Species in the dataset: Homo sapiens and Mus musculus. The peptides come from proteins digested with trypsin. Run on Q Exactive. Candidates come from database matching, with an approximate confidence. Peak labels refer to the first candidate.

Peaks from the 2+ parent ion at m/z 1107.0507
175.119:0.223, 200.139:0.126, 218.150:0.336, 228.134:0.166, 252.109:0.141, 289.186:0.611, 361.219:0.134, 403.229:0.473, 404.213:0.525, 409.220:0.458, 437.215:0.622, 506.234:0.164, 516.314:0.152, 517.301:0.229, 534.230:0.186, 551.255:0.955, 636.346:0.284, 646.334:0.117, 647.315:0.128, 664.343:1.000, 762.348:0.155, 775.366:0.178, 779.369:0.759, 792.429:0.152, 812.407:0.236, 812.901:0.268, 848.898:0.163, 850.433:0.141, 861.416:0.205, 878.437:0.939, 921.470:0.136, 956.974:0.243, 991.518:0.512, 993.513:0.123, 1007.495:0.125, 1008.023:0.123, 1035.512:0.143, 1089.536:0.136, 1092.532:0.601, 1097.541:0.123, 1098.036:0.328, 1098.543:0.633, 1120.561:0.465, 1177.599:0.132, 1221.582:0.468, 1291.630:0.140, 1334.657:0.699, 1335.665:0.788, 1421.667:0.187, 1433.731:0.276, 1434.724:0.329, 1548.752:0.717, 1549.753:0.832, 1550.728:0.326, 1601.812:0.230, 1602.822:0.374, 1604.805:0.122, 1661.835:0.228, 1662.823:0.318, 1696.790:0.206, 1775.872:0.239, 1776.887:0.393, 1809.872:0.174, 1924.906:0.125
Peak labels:
218.150 y2
1335.665 y12
1434.724 y13
1549.753 y14
775.366 y14²⁺
1662.823 y15
1776.887 y16
437.215 b4
551.255 b5
664.343 b6
779.369 b7
878.437 b8
991.518 b9
1120.561 b10
1177.599 b11
1291.630 b12
1548.752 b14
200.139 y2-H2O
534.230 b5-NH3
646.334 b6-H2O
647.315 b6-NH3
762.348 b7-NH3
861.416 b8-NH3
409.220 a4
636.346 a6
1098.036 precursor-H2O²⁺
1098.543 precursor-NH3²⁺
228.134 internal NI
252.109 internal HN
Call: LGEHNIN(deam)VLEGNEQFVNSAK [secure, 98%]
Modified residues: deamidation on N7
Elemental formula: C95H149N27O34
Mass error: +4.9 ppm
Matched intensity: 58%
Bond coverage: 11 of 19
Order taken from the database: L1-H4, E13-Q14, F15-S18, A19-K20